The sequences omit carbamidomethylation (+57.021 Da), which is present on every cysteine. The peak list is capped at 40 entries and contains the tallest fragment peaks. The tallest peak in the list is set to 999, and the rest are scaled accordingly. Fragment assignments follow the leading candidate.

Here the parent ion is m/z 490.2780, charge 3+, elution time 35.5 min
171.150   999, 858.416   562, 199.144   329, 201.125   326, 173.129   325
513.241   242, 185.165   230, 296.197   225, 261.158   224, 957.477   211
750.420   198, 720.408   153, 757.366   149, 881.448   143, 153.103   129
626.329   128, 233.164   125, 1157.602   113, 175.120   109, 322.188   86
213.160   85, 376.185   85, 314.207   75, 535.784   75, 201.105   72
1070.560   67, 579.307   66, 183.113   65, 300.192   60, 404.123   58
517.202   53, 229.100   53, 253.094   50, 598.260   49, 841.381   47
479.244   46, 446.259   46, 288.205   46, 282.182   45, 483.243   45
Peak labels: 171.150 a2, 173.129 internal-LS-CO, 183.113 internal-LS-H2O, 185.165 internal-VL-CO, 199.144 b2, 201.125 internal-LS, 213.160 internal-VL, 253.094 internal-HD, 261.158 y2, 282.182 internal-VLS-H2O, 296.197 internal-LSL-H2O, 300.192 internal-VLS, 314.207 internal-LSL, 376.185 y3, 479.244 y8++, 513.241 y4, 535.784 y9++, 579.307 y10++, 626.329 y5, 757.366 y6, 841.381 y7-NH3, 858.416 y7, 957.477 y8, 1070.560 y9, 1157.602 y10
Ranked matches: {"VVLSLVTMLHDNK": "99%"}
Modifications: none
Precursor mass error: +0.2 ppm
Bond coverage: 10 of 12
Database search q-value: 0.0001
Precursor neutral mass: 1467.812 Da

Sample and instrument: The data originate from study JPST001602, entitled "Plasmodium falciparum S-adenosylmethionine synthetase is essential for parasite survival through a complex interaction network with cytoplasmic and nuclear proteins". Sample conditions: organism: Plasmodium falciparum; strain: NF54; extract: streptavidin pull-down of biotinylated proteins; method: nanoLC-MS/MS Orbitrap Exploris 480 DDA positive mode. Digestion enzyme: trypsin. How were the ions fragmented? By HCD.